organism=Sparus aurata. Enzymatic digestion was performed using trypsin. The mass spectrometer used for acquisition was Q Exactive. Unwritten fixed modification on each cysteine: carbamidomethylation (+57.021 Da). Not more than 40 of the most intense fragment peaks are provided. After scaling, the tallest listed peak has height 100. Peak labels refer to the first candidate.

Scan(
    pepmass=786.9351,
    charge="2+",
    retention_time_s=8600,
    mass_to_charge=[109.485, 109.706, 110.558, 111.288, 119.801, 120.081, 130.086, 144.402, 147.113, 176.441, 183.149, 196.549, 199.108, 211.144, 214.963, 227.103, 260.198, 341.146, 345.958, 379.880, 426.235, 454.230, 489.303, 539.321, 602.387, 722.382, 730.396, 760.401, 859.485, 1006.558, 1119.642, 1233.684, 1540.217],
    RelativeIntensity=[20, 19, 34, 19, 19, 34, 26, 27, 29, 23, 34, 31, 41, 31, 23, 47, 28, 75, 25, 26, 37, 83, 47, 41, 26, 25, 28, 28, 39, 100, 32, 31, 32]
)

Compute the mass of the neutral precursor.
It is 1571.856 Da, since (m/z − 1.00728) × 2 gives that value.

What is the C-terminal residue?
K, lysine.

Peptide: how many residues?
13 residues long.

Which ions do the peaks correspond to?
ion	m/z
y1	147.113
y2	260.198
y4	489.303
y5	602.387
y7	859.485
y8	1006.558
y9	1119.642
y10	1233.684
y12^2	730.396
b2	211.144
b4	454.230
y1-NH3	130.086
a2	183.149
a4	426.235
internal PE-CO	199.108
internal PE	227.103
internal PEN	341.146
imm F	120.081

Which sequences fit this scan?
1) LPENLFQELTQLK	99%

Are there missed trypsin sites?
No missed sites.

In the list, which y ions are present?
y1, y2, y4, y5, y7, y8, y9, y10 and y12.

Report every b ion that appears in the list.
b2 and b4.